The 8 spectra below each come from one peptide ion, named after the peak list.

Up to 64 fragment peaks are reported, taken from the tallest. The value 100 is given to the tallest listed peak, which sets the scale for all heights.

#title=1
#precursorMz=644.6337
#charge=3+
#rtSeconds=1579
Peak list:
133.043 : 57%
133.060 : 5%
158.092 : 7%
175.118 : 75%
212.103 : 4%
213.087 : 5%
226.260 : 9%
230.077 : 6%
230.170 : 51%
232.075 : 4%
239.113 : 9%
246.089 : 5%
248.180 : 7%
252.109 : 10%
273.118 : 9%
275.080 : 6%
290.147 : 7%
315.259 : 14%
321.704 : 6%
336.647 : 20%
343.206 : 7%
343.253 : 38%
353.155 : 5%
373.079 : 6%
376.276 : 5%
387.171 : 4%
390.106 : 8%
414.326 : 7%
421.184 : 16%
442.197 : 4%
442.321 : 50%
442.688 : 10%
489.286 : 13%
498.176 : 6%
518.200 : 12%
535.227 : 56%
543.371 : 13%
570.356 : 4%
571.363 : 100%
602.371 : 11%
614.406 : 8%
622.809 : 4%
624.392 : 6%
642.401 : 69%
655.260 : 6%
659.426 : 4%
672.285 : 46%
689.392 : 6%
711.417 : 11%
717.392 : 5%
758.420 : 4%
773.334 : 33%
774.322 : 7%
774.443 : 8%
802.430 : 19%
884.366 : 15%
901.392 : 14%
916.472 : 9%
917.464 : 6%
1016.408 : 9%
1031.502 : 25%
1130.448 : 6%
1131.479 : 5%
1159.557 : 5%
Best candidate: (tmt)-LVEAC(cam)NDQTHNMDR
ID confidence: confident
Peak identities:
- b3, 571.363
- y1, 175.118
- b4, 642.401
- Imm-C(cam), 133.043
- y4, 535.227
- intact tag, 230.170
- b2, 442.321
- y5, 672.285
- b1, 343.253
- y6, 773.334
- b7, 1031.502
- y5++, 336.647
- b5, 802.430
- y3, 421.184
- y7-NH3, 884.366
- a1, 315.259
- y7, 901.392
- a3, 543.371
- y4-NH3, 518.200
- internal HN, 252.109
- y7-NH3++, 442.688
- internal TH, 239.113
- b6, 916.472
- y2-NH3, 273.118
- a4, 614.406
- internal C(cam)ND, 390.106
- y2, 290.147
- a2, 414.326
- y1-NH3, 158.092
- b4-H2O, 624.392
- y5-NH3, 655.260
- internal C(cam)N, 275.080
- internal HNMD, 498.176
- internal ND, 230.077
- b8, 1159.557
- internal NM, 246.089
- internal THN, 353.155
- y7-H2O++, 442.197
- y6++, 387.171
- internal AC(cam), 232.075

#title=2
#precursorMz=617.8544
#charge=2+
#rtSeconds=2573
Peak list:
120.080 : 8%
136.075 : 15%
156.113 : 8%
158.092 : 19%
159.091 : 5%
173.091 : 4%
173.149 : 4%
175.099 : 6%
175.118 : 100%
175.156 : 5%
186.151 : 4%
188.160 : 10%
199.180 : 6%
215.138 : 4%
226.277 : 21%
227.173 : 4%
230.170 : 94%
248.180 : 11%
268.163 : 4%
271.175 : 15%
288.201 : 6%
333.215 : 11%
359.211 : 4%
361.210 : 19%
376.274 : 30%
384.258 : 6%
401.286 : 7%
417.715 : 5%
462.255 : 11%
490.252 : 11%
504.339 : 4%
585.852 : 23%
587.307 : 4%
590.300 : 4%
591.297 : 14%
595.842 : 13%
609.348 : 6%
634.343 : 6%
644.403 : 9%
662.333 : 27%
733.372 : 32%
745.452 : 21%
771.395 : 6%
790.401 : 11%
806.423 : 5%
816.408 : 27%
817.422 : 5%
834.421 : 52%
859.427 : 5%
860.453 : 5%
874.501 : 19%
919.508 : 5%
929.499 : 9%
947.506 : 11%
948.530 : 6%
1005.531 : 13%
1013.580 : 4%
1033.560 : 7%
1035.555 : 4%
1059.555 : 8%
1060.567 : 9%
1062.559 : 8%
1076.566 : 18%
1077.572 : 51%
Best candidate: (tmt)-METAATLLR
ID confidence: confident
Peak identities:
- y1, 175.118
- intact tag, 230.170
- b6, 834.421
- b5, 733.372
- b4, 662.333
- b6-H2O, 816.408
- y7, 745.452
- y8, 874.501
- y1-NH3, 158.092
- b1, 361.210
- y2-NH3, 271.175
- b3, 591.297
- a1, 333.215
- a2, 462.255
- b2, 490.252
- b7, 947.506
- b7-H2O, 929.499
- y6, 644.403
- y3, 401.286
- internal LL-CO, 199.180
- y2, 288.201
- precursor-NH3++, 609.348
- y3-NH3, 384.258
- a4, 634.343
- a7, 919.508
- a6, 806.423
- internal LL, 227.173
- internal TL, 215.138
- internal TA, 173.091

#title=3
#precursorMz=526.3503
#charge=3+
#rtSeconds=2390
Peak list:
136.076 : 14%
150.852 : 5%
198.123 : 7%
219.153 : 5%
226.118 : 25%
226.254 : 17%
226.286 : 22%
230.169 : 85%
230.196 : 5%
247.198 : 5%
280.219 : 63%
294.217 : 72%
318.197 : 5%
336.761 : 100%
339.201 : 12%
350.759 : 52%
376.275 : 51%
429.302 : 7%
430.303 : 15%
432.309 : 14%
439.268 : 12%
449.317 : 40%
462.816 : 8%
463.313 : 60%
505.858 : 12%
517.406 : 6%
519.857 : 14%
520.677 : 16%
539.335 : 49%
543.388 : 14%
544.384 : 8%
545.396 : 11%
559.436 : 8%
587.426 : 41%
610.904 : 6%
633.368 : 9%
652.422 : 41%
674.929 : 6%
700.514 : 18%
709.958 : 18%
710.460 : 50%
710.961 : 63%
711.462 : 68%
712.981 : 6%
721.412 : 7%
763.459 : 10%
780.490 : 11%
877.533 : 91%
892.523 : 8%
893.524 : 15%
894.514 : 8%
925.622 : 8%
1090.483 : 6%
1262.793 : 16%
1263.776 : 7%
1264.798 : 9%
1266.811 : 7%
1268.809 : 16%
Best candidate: (tmt)-K(tmt)IPQLYK(tmt)
ID confidence: confident
Peak identities:
- y5, 877.533
- intact tag, 230.169
- b1++, 294.217
- b4++, 463.313
- b2++, 350.759
- y1, 376.275
- y2, 539.335
- y3, 652.422
- b1, 587.426
- internal PQ, 226.118
- b2, 700.514
- precursor-NH3+++, 520.677
- b5++, 519.857
- Imm-Y, 136.076
- internal IPQ, 339.201
- y5++, 439.268
- y4, 780.490
- y4-NH3, 763.459
- a1, 559.436
- b4, 925.622
- internal PQ-CO, 198.123
- y3-NH3++, 318.197

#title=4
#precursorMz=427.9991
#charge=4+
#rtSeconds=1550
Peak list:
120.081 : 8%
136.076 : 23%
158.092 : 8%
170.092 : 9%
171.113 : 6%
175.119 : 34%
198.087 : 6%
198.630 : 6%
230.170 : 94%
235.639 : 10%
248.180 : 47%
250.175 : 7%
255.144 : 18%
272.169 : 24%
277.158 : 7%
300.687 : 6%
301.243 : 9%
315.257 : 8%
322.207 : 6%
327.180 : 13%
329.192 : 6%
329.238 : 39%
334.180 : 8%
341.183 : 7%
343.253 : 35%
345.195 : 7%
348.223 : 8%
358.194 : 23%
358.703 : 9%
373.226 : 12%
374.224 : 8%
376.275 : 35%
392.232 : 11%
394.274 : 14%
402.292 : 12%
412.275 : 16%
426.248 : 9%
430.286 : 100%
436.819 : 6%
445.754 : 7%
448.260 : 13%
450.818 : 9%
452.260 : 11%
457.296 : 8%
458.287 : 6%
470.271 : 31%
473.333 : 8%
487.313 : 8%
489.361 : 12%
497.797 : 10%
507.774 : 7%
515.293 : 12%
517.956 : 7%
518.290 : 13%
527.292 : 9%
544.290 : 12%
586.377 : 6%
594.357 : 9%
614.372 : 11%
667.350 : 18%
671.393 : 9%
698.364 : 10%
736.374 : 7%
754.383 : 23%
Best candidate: (tmt)-VRDDVAEYK(tmt)R
ID confidence: confident
Peak identities:
- intact tag, 230.170
- b1, 329.238
- y1, 175.119
- Imm-Y, 136.076
- y5++, 448.260
- b4-NH3, 698.364
- y6++, 497.797
- a1, 301.243
- y3++, 348.223
- y1-NH3, 158.092
- b7++, 507.774
- b3++, 300.687

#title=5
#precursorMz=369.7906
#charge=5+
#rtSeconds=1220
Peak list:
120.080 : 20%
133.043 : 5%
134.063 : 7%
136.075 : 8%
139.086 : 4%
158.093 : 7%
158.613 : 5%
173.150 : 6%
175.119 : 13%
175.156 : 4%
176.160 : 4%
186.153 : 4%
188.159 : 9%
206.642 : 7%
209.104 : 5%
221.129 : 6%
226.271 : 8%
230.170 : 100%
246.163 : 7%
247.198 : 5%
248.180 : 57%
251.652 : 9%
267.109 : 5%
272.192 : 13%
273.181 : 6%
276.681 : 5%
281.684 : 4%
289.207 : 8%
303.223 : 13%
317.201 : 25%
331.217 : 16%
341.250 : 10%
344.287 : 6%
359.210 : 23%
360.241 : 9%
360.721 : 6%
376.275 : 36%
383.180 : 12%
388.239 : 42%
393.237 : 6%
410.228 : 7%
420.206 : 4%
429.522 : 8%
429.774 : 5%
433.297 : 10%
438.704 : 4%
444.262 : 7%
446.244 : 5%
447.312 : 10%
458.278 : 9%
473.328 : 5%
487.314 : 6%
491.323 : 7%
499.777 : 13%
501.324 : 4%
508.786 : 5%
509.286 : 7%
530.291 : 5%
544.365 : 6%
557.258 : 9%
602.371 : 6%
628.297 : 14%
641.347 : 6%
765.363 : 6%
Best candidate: (tmt)-TGTITTFEHAHNMR
ID confidence: confident
Peak identities:
- intact tag, 230.170
- b2, 388.239
- Imm-F, 120.080
- b1, 331.217
- y5, 628.297
- y1, 175.119
- a1, 303.223
- y6++, 383.180
- y4, 557.258
- a2, 360.241
- y1-NH3, 158.093
- y6, 765.363
- b4, 602.371
- y3, 420.206
- y7-H2O++, 438.704

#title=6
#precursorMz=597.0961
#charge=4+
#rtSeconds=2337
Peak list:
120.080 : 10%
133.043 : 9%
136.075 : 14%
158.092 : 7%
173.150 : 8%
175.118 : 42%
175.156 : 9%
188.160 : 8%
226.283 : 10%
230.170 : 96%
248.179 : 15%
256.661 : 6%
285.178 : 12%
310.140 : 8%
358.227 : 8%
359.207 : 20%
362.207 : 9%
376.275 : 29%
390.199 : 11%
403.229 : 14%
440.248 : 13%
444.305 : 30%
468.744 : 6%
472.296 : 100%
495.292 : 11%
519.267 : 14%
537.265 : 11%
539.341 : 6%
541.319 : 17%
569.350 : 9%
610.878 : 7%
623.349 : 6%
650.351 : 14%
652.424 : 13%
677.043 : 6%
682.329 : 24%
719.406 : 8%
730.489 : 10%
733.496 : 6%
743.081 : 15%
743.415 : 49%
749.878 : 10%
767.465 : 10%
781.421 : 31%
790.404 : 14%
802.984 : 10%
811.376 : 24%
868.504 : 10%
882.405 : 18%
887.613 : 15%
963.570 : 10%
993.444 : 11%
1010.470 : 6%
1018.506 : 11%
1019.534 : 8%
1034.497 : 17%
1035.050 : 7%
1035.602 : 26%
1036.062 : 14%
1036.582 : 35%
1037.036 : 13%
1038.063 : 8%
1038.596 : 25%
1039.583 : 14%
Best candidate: (tmt)-C(cam)FLMAC(cam)EK(tmt)PGK(tmt)K(tmt)
ID confidence: confident
Peak identities:
- intact tag, 230.170
- y4++, 444.305
- y1, 376.275
- y4, 887.613
- b3, 650.351
- b2, 537.265
- b1, 390.199
- Imm-F, 120.080
- y8++, 802.984
- b8++, 749.878
- y7++, 767.465
- y9++, 868.504
- Imm-C(cam), 133.043
- a1, 362.207

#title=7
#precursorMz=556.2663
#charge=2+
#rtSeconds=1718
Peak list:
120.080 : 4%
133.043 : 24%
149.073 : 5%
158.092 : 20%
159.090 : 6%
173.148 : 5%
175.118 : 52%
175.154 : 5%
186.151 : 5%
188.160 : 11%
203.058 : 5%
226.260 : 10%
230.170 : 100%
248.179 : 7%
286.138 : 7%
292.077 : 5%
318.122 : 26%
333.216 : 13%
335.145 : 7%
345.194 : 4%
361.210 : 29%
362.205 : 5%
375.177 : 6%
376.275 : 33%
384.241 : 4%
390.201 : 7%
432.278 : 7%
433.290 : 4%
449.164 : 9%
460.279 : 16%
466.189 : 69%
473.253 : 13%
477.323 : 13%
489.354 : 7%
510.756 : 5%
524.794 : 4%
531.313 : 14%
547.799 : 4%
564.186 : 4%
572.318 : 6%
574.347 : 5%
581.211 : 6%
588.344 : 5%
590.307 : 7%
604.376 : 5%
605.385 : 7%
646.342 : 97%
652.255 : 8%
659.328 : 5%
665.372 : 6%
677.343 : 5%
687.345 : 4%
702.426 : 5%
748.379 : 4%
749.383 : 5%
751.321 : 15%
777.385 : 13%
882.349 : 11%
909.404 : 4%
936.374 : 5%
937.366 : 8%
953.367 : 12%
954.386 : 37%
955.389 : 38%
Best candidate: (tmt)-MVADMC(cam)R
ID confidence: confident
Peak identities:
- intact tag, 230.170
- b4, 646.342
- y3, 466.189
- y1, 175.118
- b1, 361.210
- y2-NH3, 318.122
- Imm-C(cam), 133.043
- y1-NH3, 158.092
- b2, 460.279
- y6, 751.321
- b3, 531.313
- a1, 333.216
- b5, 777.385
- y3-NH3, 449.164
- y5, 652.255
- y2, 335.145
- internal VAD, 286.138
- a2, 432.278
- y4, 581.211
- internal MC(cam), 292.077
- a5, 749.383
- y4-NH3, 564.186

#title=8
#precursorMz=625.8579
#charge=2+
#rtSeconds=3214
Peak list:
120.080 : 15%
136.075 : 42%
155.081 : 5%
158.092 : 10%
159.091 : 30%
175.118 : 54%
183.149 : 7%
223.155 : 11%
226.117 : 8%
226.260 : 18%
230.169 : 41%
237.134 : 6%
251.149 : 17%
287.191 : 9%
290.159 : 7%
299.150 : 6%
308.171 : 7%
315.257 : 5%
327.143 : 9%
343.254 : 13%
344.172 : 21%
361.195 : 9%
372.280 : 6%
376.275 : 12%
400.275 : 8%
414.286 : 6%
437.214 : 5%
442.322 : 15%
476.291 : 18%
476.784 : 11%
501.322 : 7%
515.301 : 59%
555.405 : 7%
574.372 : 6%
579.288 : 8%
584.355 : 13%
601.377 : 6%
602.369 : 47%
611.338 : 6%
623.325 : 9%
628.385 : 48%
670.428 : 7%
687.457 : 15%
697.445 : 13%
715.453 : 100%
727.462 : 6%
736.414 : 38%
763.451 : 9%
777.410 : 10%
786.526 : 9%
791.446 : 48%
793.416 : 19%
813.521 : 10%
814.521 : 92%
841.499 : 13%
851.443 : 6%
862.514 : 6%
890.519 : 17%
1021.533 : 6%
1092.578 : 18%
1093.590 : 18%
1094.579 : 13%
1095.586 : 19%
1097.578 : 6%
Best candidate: (tmt)-GLDIYVWR
ID confidence: confident
Peak identities:
- b3, 515.301
- y1, 175.118
- b4, 628.385
- b5, 791.446
- Imm-Y, 136.075
- intact tag, 230.169
- y5, 736.414
- Imm-W, 159.091
- y2-NH3, 344.172
- b6, 890.519
- y1-NH3, 158.092
- y2, 361.195
- a5, 763.451
- b1, 287.191
- y4, 623.325
- b2, 400.275
- a2, 372.280
- y6, 851.443

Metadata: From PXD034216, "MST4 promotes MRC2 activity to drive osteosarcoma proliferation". Source organism: Homo sapiens. Sample details: strain: SaOS-2; material: osteosarcoma cells; tmt mix: MST4 overexpression and empty vector control, three replicates each. The protein sample was treated with trypsin for digestion. MS instrument: Orbitrap Fusion | fragmentation: HCD.